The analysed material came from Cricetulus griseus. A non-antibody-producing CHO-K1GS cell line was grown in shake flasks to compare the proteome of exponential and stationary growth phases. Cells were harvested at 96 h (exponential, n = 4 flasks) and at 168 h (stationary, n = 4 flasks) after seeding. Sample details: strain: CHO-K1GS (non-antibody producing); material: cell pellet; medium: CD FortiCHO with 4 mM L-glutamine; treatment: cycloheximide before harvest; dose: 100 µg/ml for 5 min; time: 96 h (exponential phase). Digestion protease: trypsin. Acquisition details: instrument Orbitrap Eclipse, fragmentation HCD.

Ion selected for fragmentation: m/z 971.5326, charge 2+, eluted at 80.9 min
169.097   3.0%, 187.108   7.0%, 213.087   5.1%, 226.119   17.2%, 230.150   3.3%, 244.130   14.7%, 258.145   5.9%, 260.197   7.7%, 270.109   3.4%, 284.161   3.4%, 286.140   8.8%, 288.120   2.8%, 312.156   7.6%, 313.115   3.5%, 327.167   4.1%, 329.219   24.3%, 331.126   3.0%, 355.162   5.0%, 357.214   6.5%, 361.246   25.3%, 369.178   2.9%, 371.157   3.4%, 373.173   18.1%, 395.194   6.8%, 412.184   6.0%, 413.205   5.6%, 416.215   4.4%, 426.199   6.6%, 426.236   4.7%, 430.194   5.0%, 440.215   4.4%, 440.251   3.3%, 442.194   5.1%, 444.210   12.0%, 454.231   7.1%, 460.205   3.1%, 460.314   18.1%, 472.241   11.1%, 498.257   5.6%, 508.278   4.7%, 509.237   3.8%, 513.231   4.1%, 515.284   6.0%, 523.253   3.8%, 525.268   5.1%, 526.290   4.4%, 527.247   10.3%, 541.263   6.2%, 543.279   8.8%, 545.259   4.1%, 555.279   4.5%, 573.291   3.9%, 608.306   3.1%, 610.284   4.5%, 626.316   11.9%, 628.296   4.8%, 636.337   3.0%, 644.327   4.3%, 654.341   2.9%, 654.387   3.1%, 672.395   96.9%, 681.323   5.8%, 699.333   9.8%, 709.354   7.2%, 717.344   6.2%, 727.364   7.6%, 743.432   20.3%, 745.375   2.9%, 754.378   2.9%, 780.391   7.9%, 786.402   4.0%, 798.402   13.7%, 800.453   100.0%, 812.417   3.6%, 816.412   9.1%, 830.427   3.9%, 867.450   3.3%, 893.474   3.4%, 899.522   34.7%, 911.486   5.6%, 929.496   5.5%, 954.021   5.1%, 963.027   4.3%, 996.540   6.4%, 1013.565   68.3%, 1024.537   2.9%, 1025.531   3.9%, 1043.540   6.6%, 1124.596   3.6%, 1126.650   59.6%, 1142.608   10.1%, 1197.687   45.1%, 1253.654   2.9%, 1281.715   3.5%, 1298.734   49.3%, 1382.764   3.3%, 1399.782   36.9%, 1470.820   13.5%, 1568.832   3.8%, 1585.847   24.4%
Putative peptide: VSGIDATTALNVGAPDVTLK (very strong, 99%)
Modifications: none; Molecular formula: C84H144N22O30; Error: +4.5 ppm; Share of listed intensity explained: 79%; Bonds covered: 16 of 19; Measured neutral mass: 1941.051 Da
Ions assigned:
169.097 b2-H2O
187.108 b2
213.087 internal PD
226.119 b3-H2O
244.130 b3
258.145 internal SGI
260.197 y2
270.109 internal DAT-H2O
286.140 internal GID
288.120 internal DAT
312.156 internal PDV
329.219 a4
357.214 b4
361.246 y3
373.173 internal SGID
413.205 internal PDVT
454.231 b5-H2O
460.314 y4
472.241 b5
515.284 a6
525.268 b6-H2O
526.290 internal PDVTL
543.279 b6
626.316 b7-H2O
644.327 b7
654.387 y6-H2O
672.395 y6
727.364 b8-H2O
743.432 y7
745.375 b8
798.402 b9-H2O
800.453 y8
816.412 b9
899.522 y9
911.486 b10-H2O
929.496 b10
996.540 y10-NH3
1013.565 y10
1025.531 b11-H2O
1043.540 b11
1124.596 b12-H2O
1126.650 y11
1142.608 b12
1197.687 y12
1281.715 y13-NH3
1298.734 y13
1382.764 y14-NH3
1399.782 y14
1470.820 y15
1568.832 y16-NH3
1585.847 y16